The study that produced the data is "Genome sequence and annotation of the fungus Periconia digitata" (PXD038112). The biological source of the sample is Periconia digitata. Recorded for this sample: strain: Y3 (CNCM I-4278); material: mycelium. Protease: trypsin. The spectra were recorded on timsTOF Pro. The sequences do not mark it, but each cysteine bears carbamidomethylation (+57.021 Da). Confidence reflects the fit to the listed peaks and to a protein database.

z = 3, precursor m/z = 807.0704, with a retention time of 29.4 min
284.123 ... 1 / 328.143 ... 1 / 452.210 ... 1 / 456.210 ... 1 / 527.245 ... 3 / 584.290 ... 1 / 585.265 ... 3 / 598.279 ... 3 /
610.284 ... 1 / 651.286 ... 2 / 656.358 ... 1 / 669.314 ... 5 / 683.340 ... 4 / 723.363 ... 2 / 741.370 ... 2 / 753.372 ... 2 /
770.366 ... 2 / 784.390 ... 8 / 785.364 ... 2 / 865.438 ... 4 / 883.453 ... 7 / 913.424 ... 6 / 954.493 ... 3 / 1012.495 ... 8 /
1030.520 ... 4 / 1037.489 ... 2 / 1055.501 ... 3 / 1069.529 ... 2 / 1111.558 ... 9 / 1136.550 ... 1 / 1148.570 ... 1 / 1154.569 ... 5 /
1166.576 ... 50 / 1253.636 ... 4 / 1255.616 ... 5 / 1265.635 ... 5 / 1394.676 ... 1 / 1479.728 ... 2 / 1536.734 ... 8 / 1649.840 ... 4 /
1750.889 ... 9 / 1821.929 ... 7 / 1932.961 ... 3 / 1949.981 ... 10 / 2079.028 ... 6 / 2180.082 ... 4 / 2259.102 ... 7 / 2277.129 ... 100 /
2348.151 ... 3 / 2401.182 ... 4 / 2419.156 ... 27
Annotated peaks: 584.290 y5 | 683.340 y6 +V | 784.390 y7 +T | 954.493 y9 +AV | 1069.529 y10 +D | 1166.576 y11 +P | 1265.635 y12 +V | 1479.728 y14 +DV | 1649.840 y16 +IG | 1750.889 y17 +T | 1821.929 y18 +A | 1949.981 y19 +Q | 2079.028 y20 +E | 2180.082 y21 +T | 2277.129 y22 +P | 2348.151 y23 +A | 598.279 b6 | 669.314 b7 +A | 770.366 b8 +T | 883.453 b9 +I | 1055.501 b11 +GD | 1154.569 b12 +V | 1253.636 b13 +V | 1536.734 b16 +PDA | 1148.570 y11-18 | 1932.961 y19-17 | 2259.102 y22-18 | 452.210 b5-18 | 865.438 b9-18 | 1037.489 b11-18 | 1136.550 b12-18 | 284.123 int. PDA | 456.210 int. PTEQ | 527.245 int. PTEQA
Peptide call: AAPTEQATIGDVVPDAVTVGQDHK, probability 99%
Formula: C103H167N29O38 | Mass error: -5.5 ppm | Share of listed intensity explained: 78% | Cleavages seen: 19 of 23 | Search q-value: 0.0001 | Protein's organism: Periconia digitata